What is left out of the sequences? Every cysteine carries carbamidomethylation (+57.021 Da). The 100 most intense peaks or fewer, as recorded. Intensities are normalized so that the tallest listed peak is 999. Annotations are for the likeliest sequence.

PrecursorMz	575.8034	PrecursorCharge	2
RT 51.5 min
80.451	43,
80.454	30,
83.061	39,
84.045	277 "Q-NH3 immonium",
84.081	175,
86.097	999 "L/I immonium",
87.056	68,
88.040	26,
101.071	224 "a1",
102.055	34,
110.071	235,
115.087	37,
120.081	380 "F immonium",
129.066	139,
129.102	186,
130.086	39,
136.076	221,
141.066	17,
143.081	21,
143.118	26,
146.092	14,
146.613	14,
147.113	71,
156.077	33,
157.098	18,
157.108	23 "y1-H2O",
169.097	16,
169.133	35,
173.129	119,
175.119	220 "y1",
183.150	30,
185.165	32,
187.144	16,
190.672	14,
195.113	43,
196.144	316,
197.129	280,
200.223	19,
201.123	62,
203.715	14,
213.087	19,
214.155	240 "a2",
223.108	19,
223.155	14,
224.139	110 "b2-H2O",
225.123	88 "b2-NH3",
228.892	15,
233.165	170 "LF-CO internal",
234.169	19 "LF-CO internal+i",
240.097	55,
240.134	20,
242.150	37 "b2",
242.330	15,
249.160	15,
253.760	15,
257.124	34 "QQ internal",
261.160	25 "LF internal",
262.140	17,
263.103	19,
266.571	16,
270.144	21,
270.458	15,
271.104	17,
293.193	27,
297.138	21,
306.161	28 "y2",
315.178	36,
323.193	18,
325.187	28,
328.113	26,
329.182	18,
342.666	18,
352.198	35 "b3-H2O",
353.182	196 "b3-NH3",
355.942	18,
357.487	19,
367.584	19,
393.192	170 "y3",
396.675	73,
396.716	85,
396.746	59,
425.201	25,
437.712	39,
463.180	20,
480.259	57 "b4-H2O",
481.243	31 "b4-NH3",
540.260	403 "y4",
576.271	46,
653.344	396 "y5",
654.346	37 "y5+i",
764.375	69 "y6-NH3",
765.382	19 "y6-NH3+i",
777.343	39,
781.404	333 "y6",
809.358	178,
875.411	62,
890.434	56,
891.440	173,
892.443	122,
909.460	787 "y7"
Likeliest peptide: QIQQLFSMR, probability 99%
Modifications: none; Calculated monoisotopic mass: 1149.5965 Da; Precursor error: -3.7 ppm; Explained intensity: 57%; Bonds covered: 7 of 8; Organism: Schistosoma mansoni; Order not fixed by the main ion series: Q1-I2

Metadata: This one is from Schistosoma mansoni. Sample details: material: esophageal fragment; time: adult, 45 days after mouse infection. Protein digestion was performed with trypsin.